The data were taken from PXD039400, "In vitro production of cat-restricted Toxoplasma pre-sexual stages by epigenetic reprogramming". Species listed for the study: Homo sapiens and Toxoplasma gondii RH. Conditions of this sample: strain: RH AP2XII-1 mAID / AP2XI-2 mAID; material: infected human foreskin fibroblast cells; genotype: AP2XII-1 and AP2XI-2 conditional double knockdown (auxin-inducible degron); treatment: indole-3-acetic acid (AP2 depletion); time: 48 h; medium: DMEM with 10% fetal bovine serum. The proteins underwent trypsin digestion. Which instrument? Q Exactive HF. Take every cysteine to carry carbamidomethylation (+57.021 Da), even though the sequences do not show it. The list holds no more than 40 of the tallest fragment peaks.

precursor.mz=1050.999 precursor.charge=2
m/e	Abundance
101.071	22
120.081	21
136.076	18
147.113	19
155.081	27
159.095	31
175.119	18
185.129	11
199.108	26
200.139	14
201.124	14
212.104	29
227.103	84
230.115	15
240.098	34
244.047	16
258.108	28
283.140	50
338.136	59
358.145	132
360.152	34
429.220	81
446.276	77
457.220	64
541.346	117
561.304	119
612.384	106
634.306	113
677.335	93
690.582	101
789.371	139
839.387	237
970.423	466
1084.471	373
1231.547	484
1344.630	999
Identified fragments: 147.113 (y1 +K) | 446.276 (y3 +WL) | 561.304 (y4 +D) | 839.387 (y6 +YD) | 1084.471 (y8 +NM) | 1231.547 (y9 +F) | 1344.630 (y10 +L) | 155.081 (b2-H2O) | 283.140 (b3-H2O) | 199.108 (int PE-CO) | 212.104 (int TQ-H2O) | 227.103 (int PE) | 230.115 (int TQ) | 358.145 (int PEM) | 101.071 (imm Q) | 120.081 (imm F) | 136.076 (imm Y)
Rank 1: ATQPEMVLFNMYDDWLK [confident]
Elemental formula: C96H141N21O28S2; Explained intensity: 64%; Cleavages seen: 7 of 16; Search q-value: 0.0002; Stretches of unproven order: A1-V7, N10-M11, Y12-D13, W15-L16